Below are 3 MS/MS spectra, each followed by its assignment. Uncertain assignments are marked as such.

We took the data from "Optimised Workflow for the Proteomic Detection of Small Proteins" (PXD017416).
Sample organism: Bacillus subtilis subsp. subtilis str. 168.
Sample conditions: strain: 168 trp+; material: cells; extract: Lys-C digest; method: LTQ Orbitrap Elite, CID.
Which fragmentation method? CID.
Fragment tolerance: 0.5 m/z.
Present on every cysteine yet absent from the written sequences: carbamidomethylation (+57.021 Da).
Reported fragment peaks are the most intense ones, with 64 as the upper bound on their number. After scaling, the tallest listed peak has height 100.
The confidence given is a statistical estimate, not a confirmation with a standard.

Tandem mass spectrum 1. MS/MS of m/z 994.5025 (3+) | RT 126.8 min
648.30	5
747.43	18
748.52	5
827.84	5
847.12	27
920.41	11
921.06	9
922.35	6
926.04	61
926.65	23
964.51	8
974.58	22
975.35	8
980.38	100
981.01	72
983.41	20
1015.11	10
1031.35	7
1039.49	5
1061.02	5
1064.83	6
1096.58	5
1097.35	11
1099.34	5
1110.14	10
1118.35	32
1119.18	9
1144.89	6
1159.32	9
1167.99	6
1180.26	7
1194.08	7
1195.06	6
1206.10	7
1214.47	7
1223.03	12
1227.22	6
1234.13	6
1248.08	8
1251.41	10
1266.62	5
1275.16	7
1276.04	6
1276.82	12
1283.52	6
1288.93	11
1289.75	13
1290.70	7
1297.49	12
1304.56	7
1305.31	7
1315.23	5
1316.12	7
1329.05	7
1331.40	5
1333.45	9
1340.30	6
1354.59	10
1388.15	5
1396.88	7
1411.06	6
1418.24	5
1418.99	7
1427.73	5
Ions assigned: y5 648.30; y6 747.43; y10 1251.41; y14++ 847.12; y20++ 1194.08; y21++ 1223.03; y24++ 1388.15; y24+++ 926.04; b11 1289.75; b19++ 1118.35; b21++ 1248.08; b22++ 1297.49; b23++ 1354.59; b24++ 1418.24; y6 isotope 748.52; b11 isotope 1290.70
Putative peptide: (carb)-YPAYGNLVPRDIATREIFDVCVNQK
Conf.: good
Precursor error: -0.3 ppm | Share of listed intensity explained: 30% | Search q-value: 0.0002 | Protein: Succinate dehydrogenase flavoprotein subunit (sdhA, P08065) | Precursor neutral mass: 2980.486 Da

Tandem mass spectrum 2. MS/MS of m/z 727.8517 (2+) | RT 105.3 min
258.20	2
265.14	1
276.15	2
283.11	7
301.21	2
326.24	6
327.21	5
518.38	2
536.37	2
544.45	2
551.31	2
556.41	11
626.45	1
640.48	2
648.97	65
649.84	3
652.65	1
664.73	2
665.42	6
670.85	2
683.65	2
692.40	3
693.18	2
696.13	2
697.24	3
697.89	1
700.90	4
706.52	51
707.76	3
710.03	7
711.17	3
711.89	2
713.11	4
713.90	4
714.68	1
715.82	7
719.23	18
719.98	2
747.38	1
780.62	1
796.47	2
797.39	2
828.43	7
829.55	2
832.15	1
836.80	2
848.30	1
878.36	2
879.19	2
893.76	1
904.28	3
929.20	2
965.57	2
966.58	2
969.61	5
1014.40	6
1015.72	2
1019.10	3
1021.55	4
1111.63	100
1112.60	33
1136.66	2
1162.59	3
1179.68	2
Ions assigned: y2 276.15; y5 665.42; y6 828.43; y7 1014.40; y8 1111.63; y8++ 556.41; y10++ 648.97; b9 1179.68; b3-H2O 326.24; b9-NH3 1162.59; y6 isotope 829.55; y8 isotope 1112.60
Putative peptide: (carb)-DGKPWYFLEEK
Conf.: fair
Precursor neutral mass: 1453.689 Da

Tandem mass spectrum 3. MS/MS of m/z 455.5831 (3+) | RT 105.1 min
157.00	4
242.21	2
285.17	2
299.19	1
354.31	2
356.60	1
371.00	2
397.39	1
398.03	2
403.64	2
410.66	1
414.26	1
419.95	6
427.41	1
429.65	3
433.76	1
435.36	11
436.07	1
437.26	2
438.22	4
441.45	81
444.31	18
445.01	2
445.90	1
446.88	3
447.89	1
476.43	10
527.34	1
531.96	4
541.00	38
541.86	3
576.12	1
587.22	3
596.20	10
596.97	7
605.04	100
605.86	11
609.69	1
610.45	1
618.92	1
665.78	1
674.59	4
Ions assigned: y6++ 419.95; y7++ 476.43; y8++ 541.00; y9++ 605.04; y9+++ 403.64; b1 157.00; y8-H2O++ 531.96; y9-H2O++ or y9-NH3++ 596.20
Putative peptide: (carb)-IQELMERFKK
Conf.: good
Precursor error: -0.5 ppm | Share of listed intensity explained: 49% | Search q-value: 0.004 | Protein: Succinate dehydrogenase flavoprotein subunit (sdhA, P08065) | Precursor neutral mass: 1363.727 Da